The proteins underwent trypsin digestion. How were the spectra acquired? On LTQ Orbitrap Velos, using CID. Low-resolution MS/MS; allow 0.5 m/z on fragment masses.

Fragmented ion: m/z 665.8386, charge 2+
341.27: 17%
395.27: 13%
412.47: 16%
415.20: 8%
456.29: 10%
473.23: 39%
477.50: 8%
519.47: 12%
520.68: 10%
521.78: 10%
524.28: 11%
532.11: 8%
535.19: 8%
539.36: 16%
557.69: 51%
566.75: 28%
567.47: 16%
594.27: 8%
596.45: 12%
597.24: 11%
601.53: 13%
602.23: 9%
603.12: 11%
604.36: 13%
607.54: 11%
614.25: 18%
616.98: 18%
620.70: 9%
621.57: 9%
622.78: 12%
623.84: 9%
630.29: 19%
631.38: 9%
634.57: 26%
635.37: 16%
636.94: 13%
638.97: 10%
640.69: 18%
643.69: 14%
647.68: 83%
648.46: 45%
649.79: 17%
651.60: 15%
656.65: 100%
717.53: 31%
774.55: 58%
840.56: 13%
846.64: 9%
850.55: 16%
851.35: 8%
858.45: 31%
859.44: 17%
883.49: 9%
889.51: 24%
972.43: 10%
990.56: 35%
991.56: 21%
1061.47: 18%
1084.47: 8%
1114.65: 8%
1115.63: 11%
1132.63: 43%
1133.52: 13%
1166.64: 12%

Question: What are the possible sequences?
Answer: VVAATDGPM[Oxidation]PQTK
Assignment confidence: confident
Other candidates: nothing close

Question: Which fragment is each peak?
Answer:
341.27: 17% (b4)
395.27: 13% (unassigned)
412.47: 16% (unassigned)
415.20: 8% (unassigned)
456.29: 10% (y4-NH3)
473.23: 39% (y4)
477.50: 8% (unassigned)
519.47: 12% (unassigned)
520.68: 10% (unassigned)
521.78: 10% (unassigned)
524.28: 11% (unassigned)
532.11: 8% (unassigned)
535.19: 8% (unassigned)
539.36: 16% (b6-H2O)
557.69: 51% (unassigned)
566.75: 28% (unassigned)
567.47: 16% (unassigned)
594.27: 8% (unassigned)
596.45: 12% (b7-H2O)
597.24: 11% (unassigned)
601.53: 13% (unassigned)
602.23: 9% (unassigned)
603.12: 11% (unassigned)
604.36: 13% (unassigned)
607.54: 11% (unassigned)
614.25: 18% (b7)
616.98: 18% (unassigned)
620.70: 9% (unassigned)
621.57: 9% (unassigned)
622.78: 12% (unassigned)
623.84: 9% (unassigned)
630.29: 19% (unassigned)
631.38: 9% (unassigned)
634.57: 26% (unassigned)
635.37: 16% (unassigned)
636.94: 13% (unassigned)
638.97: 10% (unassigned)
640.69: 18% (unassigned)
643.69: 14% (unassigned)
647.68: 83% (unassigned)
648.46: 45% (unassigned)
649.79: 17% (unassigned)
651.60: 15% (unassigned)
656.65: 100% (precursor-H2O++)
717.53: 31% (y6)
774.55: 58% (y7)
840.56: 13% (b9-H2O)
846.64: 9% (unassigned)
850.55: 16% (unassigned)
851.35: 8% (unassigned)
858.45: 31% (b9)
859.44: 17% (b9 isotope)
883.49: 9% (unassigned)
889.51: 24% (y8)
972.43: 10% (unassigned)
990.56: 35% (y9)
991.56: 21% (y9 isotope)
1061.47: 18% (y10)
1084.47: 8% (unassigned)
1114.65: 8% (y11-H2O)
1115.63: 11% (y11-NH3)
1132.63: 43% (y11)
1133.52: 13% (y11 isotope)
1166.64: 12% (b12-H2O)

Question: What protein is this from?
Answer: Elongation factor Tu (tuf, A0A7W7ZAR6, Granulicella aggregans), residues 106 to 118; number of other genes with the same peptide: 1.